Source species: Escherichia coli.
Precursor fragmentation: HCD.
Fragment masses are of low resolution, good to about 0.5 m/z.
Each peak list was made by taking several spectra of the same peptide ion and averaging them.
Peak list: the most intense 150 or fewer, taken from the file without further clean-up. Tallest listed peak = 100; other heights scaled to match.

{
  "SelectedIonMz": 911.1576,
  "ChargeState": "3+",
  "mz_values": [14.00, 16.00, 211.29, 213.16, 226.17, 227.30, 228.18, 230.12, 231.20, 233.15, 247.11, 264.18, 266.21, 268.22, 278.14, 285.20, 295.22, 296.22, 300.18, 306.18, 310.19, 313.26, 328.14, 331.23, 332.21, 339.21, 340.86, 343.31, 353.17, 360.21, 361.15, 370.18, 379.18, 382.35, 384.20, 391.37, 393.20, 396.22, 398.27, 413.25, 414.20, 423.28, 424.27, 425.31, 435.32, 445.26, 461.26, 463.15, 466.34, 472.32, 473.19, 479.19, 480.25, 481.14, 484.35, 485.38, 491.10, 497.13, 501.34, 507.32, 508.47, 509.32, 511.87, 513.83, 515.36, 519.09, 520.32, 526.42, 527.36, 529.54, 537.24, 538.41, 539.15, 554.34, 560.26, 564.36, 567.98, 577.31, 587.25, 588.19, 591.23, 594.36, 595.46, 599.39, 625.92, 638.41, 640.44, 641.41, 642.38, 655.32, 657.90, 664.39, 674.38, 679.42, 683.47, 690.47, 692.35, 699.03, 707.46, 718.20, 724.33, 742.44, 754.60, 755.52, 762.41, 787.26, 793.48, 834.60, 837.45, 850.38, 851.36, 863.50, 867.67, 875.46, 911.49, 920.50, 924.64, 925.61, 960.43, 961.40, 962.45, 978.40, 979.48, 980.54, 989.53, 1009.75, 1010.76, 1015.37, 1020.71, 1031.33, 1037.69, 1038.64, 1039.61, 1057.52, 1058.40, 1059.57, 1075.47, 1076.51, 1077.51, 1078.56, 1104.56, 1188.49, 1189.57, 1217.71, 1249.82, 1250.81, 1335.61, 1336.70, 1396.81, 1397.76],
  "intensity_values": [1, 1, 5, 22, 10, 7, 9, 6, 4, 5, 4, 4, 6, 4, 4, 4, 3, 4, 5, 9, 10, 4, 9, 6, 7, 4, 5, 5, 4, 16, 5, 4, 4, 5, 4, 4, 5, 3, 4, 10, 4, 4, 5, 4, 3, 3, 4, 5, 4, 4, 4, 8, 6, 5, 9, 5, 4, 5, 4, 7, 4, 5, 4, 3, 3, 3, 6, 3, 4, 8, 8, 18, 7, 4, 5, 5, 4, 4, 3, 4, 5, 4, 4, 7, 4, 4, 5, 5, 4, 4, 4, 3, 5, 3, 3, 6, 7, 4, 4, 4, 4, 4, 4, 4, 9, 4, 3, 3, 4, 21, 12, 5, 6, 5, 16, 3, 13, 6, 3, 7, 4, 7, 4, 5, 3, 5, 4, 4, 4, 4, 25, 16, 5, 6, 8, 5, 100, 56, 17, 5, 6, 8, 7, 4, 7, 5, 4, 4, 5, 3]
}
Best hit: KPVPVL[+6.0201]NIGLPDFFIPQGTQEEMR 99%
Modifications: a heavy SILAC label on L6
Calculated monoisotopic mass: 2730.4510 Da
Share of listed intensity explained: 38%
Organism: Escherichia coli
Assigned peaks:
b2: 226.17
y2: 306.18
y9^2: 538.41
b6: 640.44
y5: 692.35
b7: 754.60
y7: 850.38
y7+i: 851.36
b8: 867.67
b9: 924.64
b9+i: 925.61
y8-H2O: 960.43
y8: 978.40
y8+i: 979.48
y17^2: 989.53
b10: 1037.69
b10+i: 1038.64
y9-H2O: 1057.52
y9: 1075.47
y9+i: 1076.51
y10: 1188.49
y10+i: 1189.57
b12: 1249.82
b12+i: 1250.81
y11: 1335.61
y11+i: 1336.70
b13: 1396.81
b13+i: 1397.76